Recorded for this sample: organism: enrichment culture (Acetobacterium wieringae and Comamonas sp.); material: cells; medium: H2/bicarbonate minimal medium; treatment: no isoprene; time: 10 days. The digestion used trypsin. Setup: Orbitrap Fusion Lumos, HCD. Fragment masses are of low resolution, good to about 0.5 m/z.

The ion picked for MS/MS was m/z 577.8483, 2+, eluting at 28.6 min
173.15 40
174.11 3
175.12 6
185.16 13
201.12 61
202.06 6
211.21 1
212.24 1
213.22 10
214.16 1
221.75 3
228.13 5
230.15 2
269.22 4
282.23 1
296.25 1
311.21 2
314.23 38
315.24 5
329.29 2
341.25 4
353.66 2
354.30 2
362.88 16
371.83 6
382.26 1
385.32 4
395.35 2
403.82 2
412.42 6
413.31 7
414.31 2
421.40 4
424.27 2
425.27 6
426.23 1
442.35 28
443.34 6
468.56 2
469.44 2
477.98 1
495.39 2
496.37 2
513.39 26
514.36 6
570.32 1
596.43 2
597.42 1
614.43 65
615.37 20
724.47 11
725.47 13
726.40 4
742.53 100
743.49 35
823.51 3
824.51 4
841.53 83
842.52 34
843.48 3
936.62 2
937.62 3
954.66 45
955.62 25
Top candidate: TVIVQTAPAVR - 99%
Modified residues: none
Elemental formula: C51H91N15O15
Intensity explained: 88%
Measured neutral mass: 1153.682 Da
Peak identities: {"y1": 175.12, "y4": 442.35, "y5": 513.39, "y6": 614.43, "y7": 742.53, "y7++": 371.83, "y8": 841.53, "y8++": 421.40, "y9": 954.66, "b2": 201.12, "b3": 314.23, "b4": 413.31, "y4-H2O": 424.27, "y4-NH3": 425.27, "y6-H2O": 596.43, "y7-H2O": 724.47, "y7-NH3": 725.47, "y7-H2O++": 362.88, "y8-H2O": 823.51, "y8-NH3": 824.51, "y9-NH3": 937.62, "a2": 173.15, "a4": 385.32, "b4 M+1": 414.31, "y4-NH3 M+1": 426.23, "y4 M+1": 443.34, "y5 M+1": 514.36, "y6 M+1": 615.37, "y7-NH3 M+1": 726.40, "y7 M+1": 743.49, "y8 M+1": 842.52, "y9 M+1": 955.62}